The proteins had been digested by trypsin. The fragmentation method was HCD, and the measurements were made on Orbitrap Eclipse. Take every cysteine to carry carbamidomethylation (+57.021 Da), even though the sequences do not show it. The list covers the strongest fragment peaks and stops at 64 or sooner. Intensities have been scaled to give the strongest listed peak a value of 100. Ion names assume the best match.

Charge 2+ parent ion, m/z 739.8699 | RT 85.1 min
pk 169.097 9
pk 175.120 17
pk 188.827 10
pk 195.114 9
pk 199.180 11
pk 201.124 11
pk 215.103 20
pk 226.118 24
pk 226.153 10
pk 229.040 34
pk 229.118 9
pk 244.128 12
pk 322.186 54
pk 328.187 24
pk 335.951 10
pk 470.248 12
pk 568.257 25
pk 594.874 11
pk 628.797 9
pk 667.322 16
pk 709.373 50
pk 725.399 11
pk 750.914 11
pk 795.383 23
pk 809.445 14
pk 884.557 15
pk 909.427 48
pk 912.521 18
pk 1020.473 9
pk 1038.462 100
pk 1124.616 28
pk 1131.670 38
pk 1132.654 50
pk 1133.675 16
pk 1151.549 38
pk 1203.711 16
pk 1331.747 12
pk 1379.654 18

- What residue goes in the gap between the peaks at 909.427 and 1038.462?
  The residue mass of glutamate (E) is 129.043, which matches the gap of 129.035.

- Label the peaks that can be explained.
  175.12 is y1 +R | 322.19 is y2 +F | 568.26 is y4 +MD | 667.32 is y5 +V | 795.38 is y6 +Q | 909.43 is y7 +N | 1038.46 is y8 +E | 1151.55 is y9 +I | 1379.65 is y11 +DI | 215.10 is b2 +VD | 328.19 is b3 +I | 1020.47 is y8-H2O | 201.12 is int DI-CO | 229.12 is int DI

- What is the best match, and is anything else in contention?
  VDIIENQVMDFR (0.99)
Probable second peptide in the scan: GSVISPTELEAPILVPHTAQR, charge 3, m/z 739.08; its peaks: 244.13 is b3 | 709.37 is y6 | 1131.67 is y10 | 1331.75 is y12